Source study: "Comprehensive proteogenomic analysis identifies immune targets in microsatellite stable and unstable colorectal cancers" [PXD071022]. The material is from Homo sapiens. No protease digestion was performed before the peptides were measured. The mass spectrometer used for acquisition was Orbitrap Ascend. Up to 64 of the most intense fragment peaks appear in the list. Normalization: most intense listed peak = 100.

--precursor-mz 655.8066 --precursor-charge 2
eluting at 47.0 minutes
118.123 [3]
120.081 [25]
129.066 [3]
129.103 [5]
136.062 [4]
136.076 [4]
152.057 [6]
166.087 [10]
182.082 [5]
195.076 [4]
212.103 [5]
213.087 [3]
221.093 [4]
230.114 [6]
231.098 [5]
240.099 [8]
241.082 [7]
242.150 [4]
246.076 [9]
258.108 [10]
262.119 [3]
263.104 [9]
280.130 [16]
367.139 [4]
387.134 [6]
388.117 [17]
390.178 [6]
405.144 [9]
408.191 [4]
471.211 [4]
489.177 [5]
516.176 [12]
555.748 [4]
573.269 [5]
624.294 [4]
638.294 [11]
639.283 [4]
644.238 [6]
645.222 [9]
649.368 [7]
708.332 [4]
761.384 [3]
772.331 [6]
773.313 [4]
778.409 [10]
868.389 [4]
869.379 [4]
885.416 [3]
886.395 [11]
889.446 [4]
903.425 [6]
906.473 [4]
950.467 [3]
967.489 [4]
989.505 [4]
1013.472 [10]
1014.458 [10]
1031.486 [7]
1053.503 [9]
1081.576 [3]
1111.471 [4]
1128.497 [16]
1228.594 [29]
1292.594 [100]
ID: QEM(+15.99)QEKLQNF [near certain]
Modified residues: oxidation on M3; Explained intensity: 54%; Bonds covered: 7 of 9; Protein match: Caspase-2 (CASP2, P42575); Protein positions: 249-258; Taxon: Homo sapiens; Observed mass: 1309.599 Da; Residues whose order the peaks leave open: Q1-E2, K6-L7
What each peak is:
118.123 [3] unknown
120.081 [25] imm. F
129.066 [3] unknown
129.103 [5] unknown
136.062 [4] unknown
136.076 [4] unknown
152.057 [6] unknown
166.087 [10] y1
182.082 [5] unknown
195.076 [4] unknown
212.103 [5] unknown
213.087 [3] unknown
221.093 [4] unknown
230.114 [6] a2
231.098 [5] unknown
240.099 [8] b2-H2O
241.082 [7] b2-NH3
242.150 [4] LQ internal
246.076 [9] unknown
258.108 [10] b2
262.119 [3] y2-H2O
263.104 [9] y2-NH3
280.130 [16] y2
367.139 [4] unknown
387.134 [6] b3-H2O
388.117 [17] b3-NH3
390.178 [6] y3-H2O
405.144 [9] b3
408.191 [4] y3
471.211 [4] unknown
489.177 [5] unknown
516.176 [12] b4-NH3
555.748 [4] unknown
573.269 [5] b9++
624.294 [4] unknown
638.294 [11] unknown
639.283 [4] unknown
644.238 [6] b5-H2O
645.222 [9] b5-NH3
649.368 [7] y5
708.332 [4] unknown
761.384 [3] y6-NH3
772.331 [6] b6-H2O
773.313 [4] b6-NH3
778.409 [10] y6
868.389 [4] unknown
869.379 [4] unknown
885.416 [3] b7-H2O
886.395 [11] b7-NH3
889.446 [4] y7-NH3
903.425 [6] b7
906.473 [4] y7
950.467 [3] unknown
967.489 [4] b8-CH4SO
989.505 [4] y8-CH4SO
1013.472 [10] b8-H2O
1014.458 [10] b8-NH3
1031.486 [7] b8
1053.503 [9] y8
1081.576 [3] unknown
1111.471 [4] unknown
1128.497 [16] b9-NH3
1228.594 [29] unknown
1292.594 [100] unknown